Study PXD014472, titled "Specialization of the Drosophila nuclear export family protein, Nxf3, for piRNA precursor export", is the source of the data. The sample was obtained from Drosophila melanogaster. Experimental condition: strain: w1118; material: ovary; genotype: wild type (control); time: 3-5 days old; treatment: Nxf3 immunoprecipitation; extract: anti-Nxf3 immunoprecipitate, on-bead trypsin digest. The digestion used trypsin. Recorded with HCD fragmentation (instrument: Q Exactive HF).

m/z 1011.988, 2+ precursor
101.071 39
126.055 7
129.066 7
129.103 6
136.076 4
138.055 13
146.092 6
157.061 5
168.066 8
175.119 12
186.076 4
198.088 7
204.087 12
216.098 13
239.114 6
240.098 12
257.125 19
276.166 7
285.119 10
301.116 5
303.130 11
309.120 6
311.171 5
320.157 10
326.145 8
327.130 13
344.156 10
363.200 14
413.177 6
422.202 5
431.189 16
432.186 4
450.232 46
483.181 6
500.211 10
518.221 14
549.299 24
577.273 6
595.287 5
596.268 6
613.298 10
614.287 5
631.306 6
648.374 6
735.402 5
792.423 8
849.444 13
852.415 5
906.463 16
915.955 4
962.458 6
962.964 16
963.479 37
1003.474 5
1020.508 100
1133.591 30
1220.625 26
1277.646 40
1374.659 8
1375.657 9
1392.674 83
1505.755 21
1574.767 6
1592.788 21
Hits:
1. SSQQSLN[Deamidated]GSIGGGGGSVVSSTR, 98%
PTMs: deamidation on N7; Elemental formula: C79H135N27O35; Theoretical neutral mass: 2021.9614 Da; Intensity explained: 80%; Bonds covered: 19 of 21; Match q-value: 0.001; Protein match: Myosin heavy chain-like, isoform B (Mhcl, Q8INC3); Protein's organism: Drosophila melanogaster; Neutral mass: 2021.961 Da
Labelled peaks: 101.071 is Imm-Q, 157.061 is b2-18, 175.119 is y1, 198.088 is internal SQ-18, 216.098 is internal SQ, 257.125 is internal QQ, 276.166 is y2, 285.119 is b3-18, 303.130 is b3, 326.145 is internal SQQ-18, 344.156 is internal SQQ, 363.200 is y3, 413.177 is b4-18, 431.189 is b4, 450.232 is y4, 500.211 is b5-18, 518.221 is b5, 549.299 is y5, 613.298 is b6-18, 631.306 is b6, 648.374 is y6, 735.402 is y7, 792.423 is y8, 849.444 is y9, 852.415 is y19-17^2, 906.463 is y10, 915.955 is y20-18^2, 963.479 is y11, 1003.474 is b10, 1020.508 is y12, 1133.591 is y13, 1220.625 is y14, 1277.646 is y15, 1374.659 is y16-18, 1375.657 is y16-17, 1392.674 is y16, 1505.755 is y17, 1574.767 is y18-18, 1592.788 is y18